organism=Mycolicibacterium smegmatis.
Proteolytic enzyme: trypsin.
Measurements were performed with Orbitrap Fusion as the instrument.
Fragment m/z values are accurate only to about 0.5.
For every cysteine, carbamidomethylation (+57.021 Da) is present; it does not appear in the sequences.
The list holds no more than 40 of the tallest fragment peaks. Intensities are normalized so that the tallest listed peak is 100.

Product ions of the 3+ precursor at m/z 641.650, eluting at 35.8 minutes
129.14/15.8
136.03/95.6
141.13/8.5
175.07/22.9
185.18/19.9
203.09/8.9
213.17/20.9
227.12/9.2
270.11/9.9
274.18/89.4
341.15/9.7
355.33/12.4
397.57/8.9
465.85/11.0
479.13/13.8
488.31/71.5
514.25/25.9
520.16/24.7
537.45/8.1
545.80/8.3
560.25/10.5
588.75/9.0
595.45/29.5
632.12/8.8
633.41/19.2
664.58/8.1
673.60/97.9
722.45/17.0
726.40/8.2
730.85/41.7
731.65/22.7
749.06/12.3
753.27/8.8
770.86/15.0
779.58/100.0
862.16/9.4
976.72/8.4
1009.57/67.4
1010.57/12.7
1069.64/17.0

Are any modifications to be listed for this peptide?
The answer is no.

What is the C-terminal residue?
Arginine, written R.

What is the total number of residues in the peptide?
It has 17 residues.

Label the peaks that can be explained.
175.07 (y1 +R); 355.33 (y6^2); 488.31 (y8^2 +HE); 545.80 (y9^2 +D); 595.45 (y10^2 +V); 397.57 (y10^3); 673.60 (y12^2 +GV); 730.85 (y13^2 +D); 779.58 (y14^2 +P); 520.16 (y14^3); 203.09 (b2 +SD); 664.58 (y12-18^2); 560.25 (b5-18); 465.85 (b9-18^2); 136.03 (immonium Y)

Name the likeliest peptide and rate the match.
1. SDYPDGVVDHERPLAPR - 99%